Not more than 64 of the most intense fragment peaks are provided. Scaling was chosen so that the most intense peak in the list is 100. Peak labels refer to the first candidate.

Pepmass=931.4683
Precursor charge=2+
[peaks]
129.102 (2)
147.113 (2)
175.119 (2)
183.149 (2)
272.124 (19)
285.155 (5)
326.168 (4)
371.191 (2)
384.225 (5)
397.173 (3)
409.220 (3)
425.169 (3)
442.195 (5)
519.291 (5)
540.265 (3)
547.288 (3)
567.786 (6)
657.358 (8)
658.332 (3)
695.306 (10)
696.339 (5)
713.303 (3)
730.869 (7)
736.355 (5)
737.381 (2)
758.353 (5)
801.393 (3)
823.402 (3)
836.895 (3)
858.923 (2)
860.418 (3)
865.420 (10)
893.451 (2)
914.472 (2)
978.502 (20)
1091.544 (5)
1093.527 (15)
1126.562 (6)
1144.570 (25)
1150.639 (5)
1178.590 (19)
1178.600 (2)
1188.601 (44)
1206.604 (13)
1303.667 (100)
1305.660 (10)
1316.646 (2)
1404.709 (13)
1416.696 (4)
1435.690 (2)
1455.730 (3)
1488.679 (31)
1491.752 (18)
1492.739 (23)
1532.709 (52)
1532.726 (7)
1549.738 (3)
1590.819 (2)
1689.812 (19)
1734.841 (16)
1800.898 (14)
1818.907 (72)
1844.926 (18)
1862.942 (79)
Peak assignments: 1303.667: y11, 1188.601: y10-H2O, 978.502: y8, 272.124: b3, 1491.752: y13, 1093.527: y9, 1404.709: y12, 1206.604: y10, 865.420: y7, 1126.562: b11, 326.168: PLD internal, 409.220: y3, 1590.819: y14, 1435.690: b14-H2O, 371.191: b4, 175.119: y1
Proposed peptide: GDVVSTPLDLEQAQYAR (secure, 99%)
PTMs: none
Calculated mass: 1860.9218 Da
Mass error: +0.2 ppm
Intensity explained: 35%
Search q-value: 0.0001
Protein match: Myosin-IB isoform X1 (LOC113492074, A0A7E5VA48)
Protein positions: 393-409
Taxon: Trichoplusia ni
Observed mass: 1860.922 Da
Order not fixed by the main ion series: G1-V3, Q12-Q14, Y15-A16

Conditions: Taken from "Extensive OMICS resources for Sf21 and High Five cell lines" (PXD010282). Species in the dataset: Spodoptera frugiperda and Trichoplusia ni. Sample details: strain: High Five; material: cells; extract: tryptic peptides, high pH reversed-phase prefractionated; method: MaxQuant Andromeda peak list, HCD FTMS. For digestion, trypsin was used. Fragment peaks have been charge-reduced to 1+ wherever their charge could be determined.